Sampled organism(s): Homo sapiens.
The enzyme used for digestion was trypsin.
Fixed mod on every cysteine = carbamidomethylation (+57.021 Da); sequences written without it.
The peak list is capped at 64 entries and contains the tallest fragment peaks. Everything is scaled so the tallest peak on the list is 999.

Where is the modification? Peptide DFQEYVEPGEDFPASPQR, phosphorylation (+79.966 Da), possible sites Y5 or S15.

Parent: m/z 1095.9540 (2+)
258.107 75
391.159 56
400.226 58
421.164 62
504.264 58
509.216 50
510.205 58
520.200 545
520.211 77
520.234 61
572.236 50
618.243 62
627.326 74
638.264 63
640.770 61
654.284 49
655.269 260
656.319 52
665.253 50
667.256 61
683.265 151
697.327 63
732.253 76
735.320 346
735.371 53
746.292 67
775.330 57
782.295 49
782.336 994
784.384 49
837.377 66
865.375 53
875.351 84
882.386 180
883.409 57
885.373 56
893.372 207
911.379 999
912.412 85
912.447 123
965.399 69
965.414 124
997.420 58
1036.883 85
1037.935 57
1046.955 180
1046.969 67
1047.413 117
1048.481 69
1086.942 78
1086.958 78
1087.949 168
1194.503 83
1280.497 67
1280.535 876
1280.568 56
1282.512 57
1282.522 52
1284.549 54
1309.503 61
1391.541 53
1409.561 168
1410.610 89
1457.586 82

Agreement with b6 at 782.336, b7 at 911.379 and y11 at 1280.535 is found for S15 but not for Y5. The modification is on S15: DFQEYVEPGEDFPAS(ph)PQR.

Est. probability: 99%
Assignments: 258.107 (internal QE), 391.159 (b3), 400.226 (y3), 520.200 (b4), 638.264 (y5), 640.770 (y11^2), 655.269 (a5), 665.253 (b5-18), 683.265 (b5), 735.320 (y6), 782.336 (b6), 865.375 (y7-17), 882.386 (y7), 893.372 (b7-18), 911.379 (b7), 997.420 (y8), 1046.969 (parent-98^2), 1086.942 (parent-18^2), 1194.503 (b10), 1280.535 (y11), 1309.503 (b11), 1391.541 (y12-18), 1409.561 (y12)